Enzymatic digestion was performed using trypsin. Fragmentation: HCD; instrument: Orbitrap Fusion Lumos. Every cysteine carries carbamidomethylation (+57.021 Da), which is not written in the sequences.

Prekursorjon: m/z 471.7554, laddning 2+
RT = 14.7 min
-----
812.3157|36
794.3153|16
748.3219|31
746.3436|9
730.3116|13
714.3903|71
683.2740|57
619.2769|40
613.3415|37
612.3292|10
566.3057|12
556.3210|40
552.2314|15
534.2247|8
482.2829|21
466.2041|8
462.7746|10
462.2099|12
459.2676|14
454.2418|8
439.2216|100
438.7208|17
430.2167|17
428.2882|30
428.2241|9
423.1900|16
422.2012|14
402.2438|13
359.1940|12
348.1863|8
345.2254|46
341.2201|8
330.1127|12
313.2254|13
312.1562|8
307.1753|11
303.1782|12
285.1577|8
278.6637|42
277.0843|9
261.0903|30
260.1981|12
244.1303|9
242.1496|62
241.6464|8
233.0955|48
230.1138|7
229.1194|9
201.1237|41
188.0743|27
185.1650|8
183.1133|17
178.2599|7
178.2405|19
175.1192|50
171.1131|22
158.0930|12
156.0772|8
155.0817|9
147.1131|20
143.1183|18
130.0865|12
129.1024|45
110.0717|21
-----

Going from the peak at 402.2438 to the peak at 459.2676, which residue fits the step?
Gap: 57.0238 | Match: glycine (G) | Residue mass: 57.0215

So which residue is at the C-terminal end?
R = arginine.

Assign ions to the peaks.
175.1192: y1, 303.1782: y2, 402.2438: y3, 459.2676: y4, 556.3210: y5, 278.6637: y5^2+, 613.3415: y6, 307.1753: y6^2+, 714.3903: y7, 229.1194: b2, 158.0930: y1-17, 312.1562: b3-18, 201.1237: a2, 285.1577: int GVQ

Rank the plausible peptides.
#1 EVTGPGVQR: secure
Probable co-eluting peptide: MEMEM(ox)EK [z=2] - 147.1131: y1, 261.0903: b2, 423.1900: y3, 552.2314: y4, 683.2740: y5, 812.3157: y6